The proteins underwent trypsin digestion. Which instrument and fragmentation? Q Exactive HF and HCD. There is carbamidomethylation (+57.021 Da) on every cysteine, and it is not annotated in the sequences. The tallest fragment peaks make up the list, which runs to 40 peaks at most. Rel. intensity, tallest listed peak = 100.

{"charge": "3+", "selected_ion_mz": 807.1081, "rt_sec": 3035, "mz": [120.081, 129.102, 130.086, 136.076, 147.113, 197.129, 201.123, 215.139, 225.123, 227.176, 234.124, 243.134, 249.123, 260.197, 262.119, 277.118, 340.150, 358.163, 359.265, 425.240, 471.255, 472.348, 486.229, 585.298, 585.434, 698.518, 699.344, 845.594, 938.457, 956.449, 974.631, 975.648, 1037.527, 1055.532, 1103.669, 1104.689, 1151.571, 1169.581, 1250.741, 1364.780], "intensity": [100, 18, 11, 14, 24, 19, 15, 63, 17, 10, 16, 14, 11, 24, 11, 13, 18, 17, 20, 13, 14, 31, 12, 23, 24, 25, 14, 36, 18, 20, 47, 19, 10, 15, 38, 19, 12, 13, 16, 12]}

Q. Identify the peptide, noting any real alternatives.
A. ELDINKDGAVNFEEFLILVIK
Probability correct: 0.99

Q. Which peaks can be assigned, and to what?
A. 147.113 (y1) | 260.197 (y2) | 359.265 (y3) | 472.348 (y4) | 585.434 (y5) | 698.518 (y6) | 845.594 (y7) | 974.631 (y8) | 1103.669 (y9) | 1250.741 (y10) | 1364.780 (y11) | 243.134 (b2) | 358.163 (b3) | 1055.532 (b10) | 1169.581 (b11) | 129.102 (y1-H2O) | 130.086 (y1-NH3) | 225.123 (b2-H2O) | 340.150 (b3-H2O) | 938.457 (b9-H2O) | 1037.527 (b10-H2O) | 1151.571 (b11-H2O) | 215.139 (a2) | 227.176 (internal-LI) | 234.124 (internal-NF-CO) | 249.123 (internal-FE-CO) | 262.119 (internal-NF) | 277.118 (internal-FE) | 471.255 (internal-DINK) | 120.081 (F immonium)